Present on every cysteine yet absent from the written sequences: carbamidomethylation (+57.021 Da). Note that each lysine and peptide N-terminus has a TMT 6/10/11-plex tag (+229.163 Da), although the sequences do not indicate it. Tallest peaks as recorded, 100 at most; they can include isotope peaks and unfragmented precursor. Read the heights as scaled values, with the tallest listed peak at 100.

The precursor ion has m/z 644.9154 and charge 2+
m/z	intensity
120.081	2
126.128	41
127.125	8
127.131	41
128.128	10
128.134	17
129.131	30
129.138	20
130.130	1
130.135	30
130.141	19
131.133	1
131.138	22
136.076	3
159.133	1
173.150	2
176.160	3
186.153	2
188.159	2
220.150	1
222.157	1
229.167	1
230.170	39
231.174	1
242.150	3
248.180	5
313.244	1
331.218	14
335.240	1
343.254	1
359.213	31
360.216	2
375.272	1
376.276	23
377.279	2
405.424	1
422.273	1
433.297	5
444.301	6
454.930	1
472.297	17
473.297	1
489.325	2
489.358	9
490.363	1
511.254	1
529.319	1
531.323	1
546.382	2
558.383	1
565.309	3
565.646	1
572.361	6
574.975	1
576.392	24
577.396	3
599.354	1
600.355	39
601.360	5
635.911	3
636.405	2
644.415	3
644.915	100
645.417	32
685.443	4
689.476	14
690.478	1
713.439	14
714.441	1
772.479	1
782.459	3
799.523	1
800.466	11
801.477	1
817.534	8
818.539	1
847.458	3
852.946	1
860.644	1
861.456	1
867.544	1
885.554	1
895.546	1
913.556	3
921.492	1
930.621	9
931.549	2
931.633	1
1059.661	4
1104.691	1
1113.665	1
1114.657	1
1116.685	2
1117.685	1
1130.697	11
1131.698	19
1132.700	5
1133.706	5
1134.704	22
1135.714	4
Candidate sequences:
1. ELQISLK (99%)
Mods: only the fixed ones
Theoretical neutral mass: 1287.8168 Da
Error: -0.4 ppm
Intensity explained: 83%
Cleavages seen: 6 of 6
Neutral mass: 1287.816 Da
Order not fixed by the main ion series: none
Peak identities: y1 376.276, y2 489.358, y3 576.392, y4 689.476, y5 817.534, y6 930.621, b1 359.213, b2 472.297, b3 600.355, b4 713.439, b5 800.466, b6 913.556, y3-H2O 558.383, y5-H2O 799.523, b5-H2O 782.459, b6-H2O 895.546, a1 331.218, a2 444.301, a3 572.361, a4 685.443, a5 772.479, a6 885.554, precursor-H2O++ 635.911, precursor++ 644.915, LQ internal 242.150, intact tag 230.170, tag reporter 126.128, tag reporter 127.125, tag reporter 127.131, tag reporter 128.128, tag reporter 128.134, tag reporter 129.131, tag reporter 129.138, tag reporter 130.130, tag reporter 130.135, tag reporter 130.141, tag reporter 131.133, tag reporter 131.138, intact tag M+1 231.174, b1 M+1 360.216, y1 M+1 377.279, b2 M+1 473.297, y2 M+1 490.363, y3 M+1 577.396, b3 M+1 601.360, precursor++ M+1 645.417, y4 M+1 690.478, b4 M+1 714.441, y5 M+1 818.539, y6 M+1 931.633

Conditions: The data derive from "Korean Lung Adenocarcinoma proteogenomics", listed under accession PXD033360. Source species: Homo sapiens. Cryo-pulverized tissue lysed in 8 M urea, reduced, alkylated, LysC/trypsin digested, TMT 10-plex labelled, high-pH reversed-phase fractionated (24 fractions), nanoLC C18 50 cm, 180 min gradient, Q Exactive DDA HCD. Sample conditions: material: lung tissue; clinical group: never-smoker lung adenocarcinoma without EGFR or ALK alteration; extract: tryptic peptides, high-pH reversed-phase fraction, global proteome; fraction: 11. The protease here was trypsin. Fragment spectra were generated by HCD and measured on Q Exactive.